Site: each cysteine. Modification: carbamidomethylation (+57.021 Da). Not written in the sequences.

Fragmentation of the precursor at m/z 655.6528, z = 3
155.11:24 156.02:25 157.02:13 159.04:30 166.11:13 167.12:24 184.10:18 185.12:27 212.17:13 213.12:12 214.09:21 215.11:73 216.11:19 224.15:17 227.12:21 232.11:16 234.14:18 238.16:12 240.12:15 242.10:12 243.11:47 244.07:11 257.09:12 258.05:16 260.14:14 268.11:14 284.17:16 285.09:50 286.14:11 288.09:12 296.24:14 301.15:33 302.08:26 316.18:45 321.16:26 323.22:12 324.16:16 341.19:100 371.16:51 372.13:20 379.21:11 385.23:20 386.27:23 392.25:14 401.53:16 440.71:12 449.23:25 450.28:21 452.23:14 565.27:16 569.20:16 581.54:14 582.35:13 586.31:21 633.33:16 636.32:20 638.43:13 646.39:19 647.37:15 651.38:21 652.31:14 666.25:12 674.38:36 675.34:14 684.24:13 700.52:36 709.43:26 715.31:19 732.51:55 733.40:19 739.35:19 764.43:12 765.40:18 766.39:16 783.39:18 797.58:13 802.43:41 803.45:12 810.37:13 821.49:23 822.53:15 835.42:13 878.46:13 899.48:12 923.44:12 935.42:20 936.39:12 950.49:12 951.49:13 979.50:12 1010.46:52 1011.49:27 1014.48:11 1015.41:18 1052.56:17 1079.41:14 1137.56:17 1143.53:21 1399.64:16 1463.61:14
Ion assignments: y1 +K[Label:13C(6)15N(2)] at 155.11 | y3 +FM[Oxidation] at 449.23 | y4 +H at 586.31 | y5 +E at 715.31 | y7 +AI at 899.48 | y8 +D at 1014.48 | y9 +E at 1143.53 | y12 +PSK[Label:13C(6)15N(2)] at 1463.61 | y12^2 at 732.51 | b2 +LE at 243.11 | b3 +Q at 371.16 | b8 at 951.49 | b10 +DA at 1137.56 | y2-18 at 284.17 | y2-17 at 285.09 | y6-18 at 810.37 | a2 at 215.11
Ranked matches:
  LEQMPSK[Label:13C(6)15N(2)]EDAIEHFM[Oxidation]K[Label:13C(6)15N(2)] [high, 99%]
Chemical formula: C72[13C]12H133N17[15N]4O28S2; Mass error: +0.6 ppm; Source protein: Poly [ADP-ribose] polymerase 1 (PARP1, P09874); Position in protein: 601-616; Taxon: Homo sapiens; Order not shown by the fragments: L1-E2, P5-K7, F14-M15

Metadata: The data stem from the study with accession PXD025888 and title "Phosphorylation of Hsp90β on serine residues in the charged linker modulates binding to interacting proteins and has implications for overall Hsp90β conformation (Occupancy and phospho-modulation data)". Sample source (organism): Homo sapiens. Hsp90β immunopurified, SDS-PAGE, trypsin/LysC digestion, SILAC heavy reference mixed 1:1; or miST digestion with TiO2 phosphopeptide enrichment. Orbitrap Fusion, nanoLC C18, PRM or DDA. Recorded on Orbitrap Fusion. Fragments were measured at unit resolution, so match them within 0.5 m/z.